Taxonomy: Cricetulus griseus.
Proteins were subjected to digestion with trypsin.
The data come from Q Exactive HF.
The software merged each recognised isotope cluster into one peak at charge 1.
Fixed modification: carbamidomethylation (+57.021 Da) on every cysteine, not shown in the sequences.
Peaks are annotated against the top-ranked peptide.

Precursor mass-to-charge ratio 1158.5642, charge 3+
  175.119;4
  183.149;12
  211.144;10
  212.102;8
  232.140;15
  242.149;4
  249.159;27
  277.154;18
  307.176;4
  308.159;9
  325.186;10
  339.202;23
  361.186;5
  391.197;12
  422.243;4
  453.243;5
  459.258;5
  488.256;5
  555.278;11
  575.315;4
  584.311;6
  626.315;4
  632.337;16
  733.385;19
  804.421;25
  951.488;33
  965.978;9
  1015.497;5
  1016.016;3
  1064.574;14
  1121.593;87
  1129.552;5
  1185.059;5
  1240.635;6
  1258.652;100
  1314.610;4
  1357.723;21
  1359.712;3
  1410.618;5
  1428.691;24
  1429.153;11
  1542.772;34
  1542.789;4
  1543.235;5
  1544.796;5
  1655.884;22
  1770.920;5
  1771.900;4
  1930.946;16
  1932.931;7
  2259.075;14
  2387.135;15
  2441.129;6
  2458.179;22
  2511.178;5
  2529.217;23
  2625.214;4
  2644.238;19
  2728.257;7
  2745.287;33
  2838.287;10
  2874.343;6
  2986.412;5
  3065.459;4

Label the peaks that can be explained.
175.119 = y1 +R, 232.140 = y2 +G, 361.186 = y3 +E, 575.315 = y5 +TI, 632.337 = y6 +G, 733.385 = y7 +T, 804.421 = y8 +A, 951.488 = y9 +F, 1064.574 = y10 +L, 1121.593 = y11 +G, 1258.652 = y12 +H, 1357.723 = y13 +V, 1542.789 = y15 +NA, 1655.884 = y16 +I, 1770.920 = y17 +D, 1930.946 = y18 +C, 965.978 = y18++, 1129.552 = y21++ +NNV, 2387.135 = y22 +E, 2458.179 = y23 +A, 2529.217 = y24 +A, 2644.238 = y25 +D, 2745.287 = y26 +T, 2986.412 = y28 +LQ, 277.154 = b2 +YL, 391.197 = b3 +N, 488.256 = b4 +P, 308.159 = y6-NH3++, 1240.635 = y12-H2O, 1185.059 = y22-H2O++, 2441.129 = y23-NH3, 2511.178 = y24-H2O, 2728.257 = y26-NH3, 3065.459 = y29-H2O, 584.311 = b5-NH3, 249.159 = a2, 183.149 = PL-CO internal, 211.144 = PL internal, 212.102 = NP internal, 242.149 = LQ internal, 325.186 = LNP internal, 339.202 = PLQ internal, 453.243 = NPLQ internal, 555.278 = PLQTD internal, 626.315 = PLQTDA internal

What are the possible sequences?
YLNPLQTDAAENNVCDINAVHGLFATGTIEGR (99%)

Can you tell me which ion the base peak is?
m/z 1258.652 = y12; the last 12 residues (HGLFATGTIEGR), charge 1+.

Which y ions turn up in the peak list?
y1, y2, y3, y5, y6, y7, y8, y9, y10, y11, y12, y13, y15, y16, y17, y18, y21, y22, y23, y24, y25, y26 and y28.

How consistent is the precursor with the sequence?
Calculated m/z 1158.5633 implies an error of +0.8 ppm.

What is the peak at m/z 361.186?
Assignment for m/z 361.186: y3, i.e. the last 3 residues (EGR), charge 1+.